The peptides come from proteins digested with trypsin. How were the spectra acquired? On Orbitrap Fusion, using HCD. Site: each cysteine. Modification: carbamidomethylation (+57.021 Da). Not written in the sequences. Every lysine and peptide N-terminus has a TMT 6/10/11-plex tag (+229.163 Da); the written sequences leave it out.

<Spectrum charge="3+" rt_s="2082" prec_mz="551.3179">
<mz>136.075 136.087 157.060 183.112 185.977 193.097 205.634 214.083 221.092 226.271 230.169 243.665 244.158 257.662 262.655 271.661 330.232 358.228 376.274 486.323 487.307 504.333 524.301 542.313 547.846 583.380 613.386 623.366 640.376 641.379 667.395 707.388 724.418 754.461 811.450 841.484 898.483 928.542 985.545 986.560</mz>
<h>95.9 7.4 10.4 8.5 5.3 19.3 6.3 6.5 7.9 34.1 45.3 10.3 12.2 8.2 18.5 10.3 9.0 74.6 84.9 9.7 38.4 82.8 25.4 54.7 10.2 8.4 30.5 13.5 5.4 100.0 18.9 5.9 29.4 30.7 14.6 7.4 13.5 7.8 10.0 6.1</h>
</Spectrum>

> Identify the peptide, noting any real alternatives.
- QPSVLSSGYQK (99%)

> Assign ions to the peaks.
y1 = 376.274; y2 = 504.333; y3 = 667.395; y4 = 724.418; y5 = 811.450; y6 = 898.483; b1 = 358.228; b3 = 542.313; b4 = 641.379; b5 = 754.461; b8 = 985.545; y2-H2O = 486.323; y2-NH3 = 487.307; y2-NH3 2+ = 244.158; y4-NH3 = 707.388; b3-H2O = 524.301; b4-H2O = 623.366; a1 = 330.232; a4 = 613.386; GY-CO internal = 193.097; GY internal = 221.092; imm. Y = 136.075; tag ion = 230.169

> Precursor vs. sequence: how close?
The m/z calculates to 551.3188, so the error is -1.7 ppm.